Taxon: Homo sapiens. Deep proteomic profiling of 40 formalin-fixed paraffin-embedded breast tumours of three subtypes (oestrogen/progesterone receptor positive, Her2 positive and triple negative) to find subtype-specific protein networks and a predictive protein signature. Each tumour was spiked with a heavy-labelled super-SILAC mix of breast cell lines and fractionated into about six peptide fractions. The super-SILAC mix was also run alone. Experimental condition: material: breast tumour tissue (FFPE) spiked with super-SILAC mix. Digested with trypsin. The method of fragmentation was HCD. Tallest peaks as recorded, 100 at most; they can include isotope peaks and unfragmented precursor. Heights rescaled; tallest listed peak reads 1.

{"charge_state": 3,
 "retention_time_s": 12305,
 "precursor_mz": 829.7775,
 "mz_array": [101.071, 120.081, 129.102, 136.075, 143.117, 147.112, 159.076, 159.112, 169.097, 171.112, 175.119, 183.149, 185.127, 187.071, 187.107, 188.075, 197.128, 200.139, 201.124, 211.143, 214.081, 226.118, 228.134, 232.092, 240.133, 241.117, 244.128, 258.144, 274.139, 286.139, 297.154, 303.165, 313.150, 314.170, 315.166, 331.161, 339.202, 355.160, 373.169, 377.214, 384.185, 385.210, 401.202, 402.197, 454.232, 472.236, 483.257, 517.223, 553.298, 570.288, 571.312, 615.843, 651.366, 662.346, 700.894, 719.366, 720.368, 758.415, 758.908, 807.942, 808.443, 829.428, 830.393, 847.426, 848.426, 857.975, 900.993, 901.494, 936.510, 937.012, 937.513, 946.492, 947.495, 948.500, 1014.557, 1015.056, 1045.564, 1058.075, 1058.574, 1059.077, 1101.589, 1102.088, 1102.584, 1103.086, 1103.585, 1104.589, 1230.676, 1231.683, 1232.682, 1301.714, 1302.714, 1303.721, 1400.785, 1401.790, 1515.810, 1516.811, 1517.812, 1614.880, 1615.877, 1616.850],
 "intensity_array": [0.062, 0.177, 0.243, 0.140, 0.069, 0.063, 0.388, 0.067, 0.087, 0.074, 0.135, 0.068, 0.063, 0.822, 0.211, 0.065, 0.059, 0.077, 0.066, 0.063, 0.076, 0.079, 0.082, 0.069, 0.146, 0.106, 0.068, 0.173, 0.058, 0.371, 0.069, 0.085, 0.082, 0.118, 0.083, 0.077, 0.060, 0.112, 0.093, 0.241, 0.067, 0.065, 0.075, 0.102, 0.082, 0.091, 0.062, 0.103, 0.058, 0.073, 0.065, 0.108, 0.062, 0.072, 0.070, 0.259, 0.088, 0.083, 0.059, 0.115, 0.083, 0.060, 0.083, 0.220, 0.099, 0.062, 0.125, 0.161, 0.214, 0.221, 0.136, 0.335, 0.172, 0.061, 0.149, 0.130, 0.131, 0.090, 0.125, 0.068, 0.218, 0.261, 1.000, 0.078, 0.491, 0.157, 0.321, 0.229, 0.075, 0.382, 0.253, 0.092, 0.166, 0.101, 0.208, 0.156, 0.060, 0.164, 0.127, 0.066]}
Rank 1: DAVSSGVASVVDVAKGVVQGGLDTTR
ID confidence: 0.99
Mods: none
Explained intensity: 83%
Organism: Homo sapiens
Observed mass: 2486.311 Da
Order not fixed by the main ion series: D1-A2, S9-V10, L22-D23
Ions assigned: y1 +R (175.119) | y3 +TT (377.214) | y5 2+ +LD (303.165) | y6 +G (662.346) | y7 +G (719.366) | y8 +Q (847.426) | y9 +V (946.492) | y10 +V (1045.564) | y11 +G (1102.584) | y12 +K (1230.676) | y12 2+ (615.843) | y13 +A (1301.714) | y13 2+ (651.366) | y14 +V (1400.785) | y14 2+ (700.894) | y15 +D (1515.810) | y15 2+ (758.415) | y16 +V (1614.880) | y16 2+ (807.942) | y18 2+ +SV (900.993) | y19 2+ +A (936.510) | y21 2+ +GV (1014.557) | y22 2+ +S (1058.075) | y23 2+ +S (1101.589) | b2 +DA (187.071) | b3 +V (286.139) | b4 +S (373.169) | b6 +SG (517.223) | b4-H2O (355.160) | a2 (159.076) | a3 (258.144) | int(AV-CO) (143.117) | int(VS-CO) (159.112) | int(VS-H2O) (169.097) | int(AV) (171.112) | int(VS) (187.107) | int(AK) (200.139) | int(SSG-H2O) (214.081) | int(SGV-H2O) (226.118) | int(VQ) (228.134) | int(SSG) (232.092) | int(SGV) (244.128) | int(VSS) (274.139) | int(VVD) (314.170) | int(SGVA) (315.166) | int(VSSG) (331.161) | int(VDVA) (385.210) | int(SVVD) (401.202) | imm Q (101.071) | b2 M+1 (188.075) | y7 M+1 (720.368) | y16 2+ M+1 (808.443) | y8 M+1 (848.426) | y18 2+ M+1 (901.494) | y19 2+ M+1 (937.012) | y19 2+ M+2 (937.513) | y9 M+1 (947.495) | y9 M+2 (948.500) | y21 2+ M+1 (1015.056) | y22 2+ M+1 (1058.574) | y22 2+ M+2 (1059.077) | y23 2+ M+1 (1102.088) | y11 M+1 (1103.585) | y11 M+2 (1104.589) | y12 M+1 (1231.683) | y12 M+2 (1232.682) | y13 M+1 (1302.714) | y13 M+2 (1303.721) | y14 M+1 (1401.790) | y15 M+1 (1516.811) | y15 M+2 (1517.812) | y16 M+1 (1615.877)